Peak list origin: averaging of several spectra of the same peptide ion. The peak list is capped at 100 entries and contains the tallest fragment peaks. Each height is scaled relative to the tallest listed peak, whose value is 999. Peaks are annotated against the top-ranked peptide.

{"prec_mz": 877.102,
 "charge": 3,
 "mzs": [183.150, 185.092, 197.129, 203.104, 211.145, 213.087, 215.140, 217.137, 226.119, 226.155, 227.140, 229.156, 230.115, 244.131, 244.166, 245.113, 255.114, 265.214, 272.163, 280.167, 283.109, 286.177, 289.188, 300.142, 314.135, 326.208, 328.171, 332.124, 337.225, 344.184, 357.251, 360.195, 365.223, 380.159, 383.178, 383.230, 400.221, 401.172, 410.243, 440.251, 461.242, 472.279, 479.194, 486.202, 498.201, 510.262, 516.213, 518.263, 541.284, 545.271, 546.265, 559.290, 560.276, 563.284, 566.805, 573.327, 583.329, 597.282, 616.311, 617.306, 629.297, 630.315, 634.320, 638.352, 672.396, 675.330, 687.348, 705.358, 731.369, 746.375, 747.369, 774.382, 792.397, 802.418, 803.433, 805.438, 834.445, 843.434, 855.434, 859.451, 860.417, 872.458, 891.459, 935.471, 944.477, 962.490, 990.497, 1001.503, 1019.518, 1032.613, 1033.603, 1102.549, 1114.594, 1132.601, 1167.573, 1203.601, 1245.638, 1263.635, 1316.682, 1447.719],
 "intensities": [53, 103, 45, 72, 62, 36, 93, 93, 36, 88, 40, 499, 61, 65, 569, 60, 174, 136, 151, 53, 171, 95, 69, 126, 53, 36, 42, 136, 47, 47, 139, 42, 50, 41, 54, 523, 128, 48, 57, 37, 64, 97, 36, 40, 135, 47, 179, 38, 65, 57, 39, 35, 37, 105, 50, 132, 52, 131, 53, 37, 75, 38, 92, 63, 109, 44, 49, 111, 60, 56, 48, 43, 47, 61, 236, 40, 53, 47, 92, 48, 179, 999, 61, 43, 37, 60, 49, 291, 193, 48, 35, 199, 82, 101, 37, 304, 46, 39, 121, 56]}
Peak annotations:
226.155  y2-H2O
227.140  y2-NH3
230.115  internal-AAS
244.166  y2
272.163  b3
357.251  y3
400.221  b4
472.279  y4
545.271  b5-H2O
546.265  b5-NH3
563.284  b5
573.327  y5
616.311  b6-H2O
617.306  b6-H2O M+1
634.320  b6
672.396  y6
687.348  b7-H2O
705.358  b7
774.382  b8-H2O
792.397  b8
803.433  y7
891.459  b9
944.477  b10-H2O
962.490  b10
1001.503  b11-H2O
1019.518  b11
1114.594  b12-H2O
1132.601  b12
Top hit: SALQYAASVAGLM(+15.99)ITTECMVTDLPK [0.80]; alternatively SALQYAASVAGLMITTECM(+15.99)VTDLPK [0.20]
From protein: Chaperonin GroEL (groEL, P0A6F5) | Residues: 502-526 | Taxon: Escherichia coli

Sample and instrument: Biological source: Escherichia coli. Fragmentation mode: HCD.